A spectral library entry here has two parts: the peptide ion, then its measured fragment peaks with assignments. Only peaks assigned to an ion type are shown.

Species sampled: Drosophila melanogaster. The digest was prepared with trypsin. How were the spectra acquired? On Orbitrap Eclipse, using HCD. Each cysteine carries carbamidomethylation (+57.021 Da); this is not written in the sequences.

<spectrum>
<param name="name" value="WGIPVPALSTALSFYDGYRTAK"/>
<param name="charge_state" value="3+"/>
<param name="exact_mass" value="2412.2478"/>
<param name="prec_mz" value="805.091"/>
<ions>
  <p mz="1860.945" intensity="0.111" ion="y17"/>
  <p mz="1692.858" intensity="0.065" ion="y15"/>
  <p mz="1579.771" intensity="0.235" ion="y14"/>
  <p mz="1492.740" intensity="0.123" ion="y13"/>
  <p mz="1391.695" intensity="0.121" ion="y12"/>
  <p mz="1320.656" intensity="0.203" ion="y11"/>
  <p mz="1207.573" intensity="0.306" ion="y10"/>
  <p mz="1120.540" intensity="0.097" ion="y9"/>
  <p mz="1029.037" intensity="0.314" ion="y19^2+"/>
  <p mz="980.512" intensity="0.065" ion="y18^2+"/>
  <p mz="973.476" intensity="0.110" ion="y8"/>
  <p mz="930.977" intensity="1.000" ion="y17^2+"/>
  <p mz="846.935" intensity="0.093" ion="y15^2+"/>
  <p mz="810.415" intensity="0.093" ion="y7"/>
  <p mz="790.390" intensity="0.061" ion="y14^2+"/>
  <p mz="695.383" intensity="0.256" ion="y6"/>
  <p mz="541.296" intensity="0.077" ion="internal PALSTA"/>
  <p mz="478.301" intensity="0.066" ion="internal PVPAL"/>
  <p mz="357.192" intensity="0.116" ion="b3"/>
  <p mz="294.181" intensity="0.194" ion="internal PVP"/>
  <p mz="282.181" intensity="0.136" ion="internal PAL"/>
  <p mz="268.166" intensity="0.064" ion="internal GIP"/>
  <p mz="244.108" intensity="0.854" ion="b2"/>
  <p mz="211.144" intensity="0.221" ion="internal IP"/>
  <p mz="201.123" intensity="0.138" ion="y2-NH3"/>
  <p mz="197.128" intensity="0.145" ion="internal PV"/>
  <p mz="183.149" intensity="0.153" ion="internal IP-CO"/>
  <p mz="171.113" intensity="0.060" ion="internal GI"/>
  <p mz="169.133" intensity="0.260" ion="internal PV-CO"/>
  <p mz="169.097" intensity="0.194" ion="internal PA"/>
  <p mz="159.091" intensity="0.174" ion="W immonium"/>
</ions>
</spectrum>
Match confidence: 0.99

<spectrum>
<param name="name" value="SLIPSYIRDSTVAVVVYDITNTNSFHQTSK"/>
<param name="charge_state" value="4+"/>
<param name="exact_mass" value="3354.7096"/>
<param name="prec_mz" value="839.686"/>
<ions>
  <p mz="1754.828" intensity="0.134" ion="y15"/>
  <p mz="1655.762" intensity="0.319" ion="y14"/>
  <p mz="1492.700" intensity="0.288" ion="y13"/>
  <p mz="1377.673" intensity="0.168" ion="y12"/>
  <p mz="1264.589" intensity="0.596" ion="y11"/>
  <p mz="1247.570" intensity="0.140" ion="y11-NH3"/>
  <p mz="1163.541" intensity="0.334" ion="y10"/>
  <p mz="1049.500" intensity="0.208" ion="y9"/>
  <p mz="1014.842" intensity="0.272" ion="y27^3+"/>
  <p mz="948.453" intensity="0.222" ion="y8"/>
  <p mz="927.954" intensity="0.173" ion="y16^2+ 13C"/>
  <p mz="927.453" intensity="0.122" ion="y16^2+"/>
  <p mz="877.919" intensity="0.189" ion="y15^2+"/>
  <p mz="834.411" intensity="0.184" ion="y7"/>
  <p mz="828.386" intensity="0.295" ion="y14^2+"/>
  <p mz="632.799" intensity="0.155" ion="y11^2+"/>
  <p mz="600.310" intensity="0.237" ion="y5"/>
  <p mz="463.252" intensity="0.174" ion="y4"/>
  <p mz="378.166" intensity="0.131" ion="internal VYD"/>
  <p mz="335.193" intensity="0.138" ion="y3"/>
  <p mz="314.208" intensity="0.201" ion="b3"/>
  <p mz="201.123" intensity="1.000" ion="b2"/>
  <p mz="173.128" intensity="0.932" ion="a2"/>
</ions>
</spectrum>
Match confidence: 0.99

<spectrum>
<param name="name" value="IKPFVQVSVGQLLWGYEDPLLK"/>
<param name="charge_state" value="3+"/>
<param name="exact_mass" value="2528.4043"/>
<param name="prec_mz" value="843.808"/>
<ions>
  <p mz="1410.850" intensity="0.111" ion="b13 13C"/>
  <p mz="1409.848" intensity="0.096" ion="b13"/>
  <p mz="1296.764" intensity="0.153" ion="b12"/>
  <p mz="1234.653" intensity="0.187" ion="y10 13C"/>
  <p mz="1233.646" intensity="0.181" ion="y10"/>
  <p mz="1183.680" intensity="0.278" ion="b11"/>
  <p mz="1120.565" intensity="0.754" ion="y9"/>
  <p mz="998.600" intensity="0.082" ion="b9"/>
  <p mz="934.486" intensity="1.000" ion="y8"/>
  <p mz="899.529" intensity="0.069" ion="b8"/>
  <p mz="877.465" intensity="0.232" ion="y7"/>
  <p mz="812.505" intensity="0.089" ion="b7"/>
  <p mz="714.400" intensity="0.127" ion="y6"/>
  <p mz="585.363" intensity="0.072" ion="y5"/>
  <p mz="571.322" intensity="0.120" ion="internal PFVQV"/>
  <p mz="472.292" intensity="0.070" ion="internal KPFV"/>
  <p mz="472.255" intensity="0.106" ion="internal PFVQ"/>
  <p mz="470.333" intensity="0.782" ion="y4"/>
  <p mz="344.196" intensity="0.092" ion="internal PFV"/>
  <p mz="324.227" intensity="0.077" ion="internal PLL"/>
  <p mz="299.172" intensity="0.074" ion="internal GQL"/>
  <p mz="260.197" intensity="0.111" ion="y2"/>
  <p mz="245.129" intensity="0.119" ion="internal PF"/>
  <p mz="242.186" intensity="0.144" ion="b2"/>
  <p mz="228.134" intensity="0.088" ion="internal VQ"/>
  <p mz="211.144" intensity="0.089" ion="internal PL"/>
  <p mz="186.087" intensity="0.099" ion="internal GQ"/>
  <p mz="159.091" intensity="0.305" ion="W immonium"/>
</ions>
</spectrum>
Match confidence: 0.99